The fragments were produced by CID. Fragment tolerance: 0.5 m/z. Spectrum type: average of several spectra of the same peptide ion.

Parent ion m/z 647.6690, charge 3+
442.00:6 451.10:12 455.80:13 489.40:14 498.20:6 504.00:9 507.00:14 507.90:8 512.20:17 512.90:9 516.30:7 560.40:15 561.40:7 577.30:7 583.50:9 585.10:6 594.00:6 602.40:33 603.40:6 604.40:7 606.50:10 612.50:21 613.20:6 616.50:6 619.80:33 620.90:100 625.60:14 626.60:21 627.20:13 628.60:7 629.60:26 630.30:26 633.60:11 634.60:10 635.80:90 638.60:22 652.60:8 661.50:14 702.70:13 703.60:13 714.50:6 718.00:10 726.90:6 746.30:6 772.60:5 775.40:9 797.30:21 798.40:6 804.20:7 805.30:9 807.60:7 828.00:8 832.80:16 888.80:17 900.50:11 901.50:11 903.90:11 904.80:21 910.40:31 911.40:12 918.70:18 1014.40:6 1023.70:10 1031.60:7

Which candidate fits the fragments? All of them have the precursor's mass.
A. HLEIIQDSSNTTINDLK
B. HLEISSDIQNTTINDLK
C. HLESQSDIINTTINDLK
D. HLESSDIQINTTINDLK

Option C.

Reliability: 0.99
Peak identities:
- b8^2, 455.80
- y4, 489.40
- y9^2, 516.30
- b5-H2O, 577.30
- y5, 602.40
- y5 iso1, 603.40
- b11^2, 619.80
- y11^2, 630.30
- b13^2, 726.90
- b7, 797.30
- b7 iso1, 798.40
- b8, 910.40
- b8 iso1, 911.40
- y8, 918.70
- b9, 1023.70
- y9, 1031.60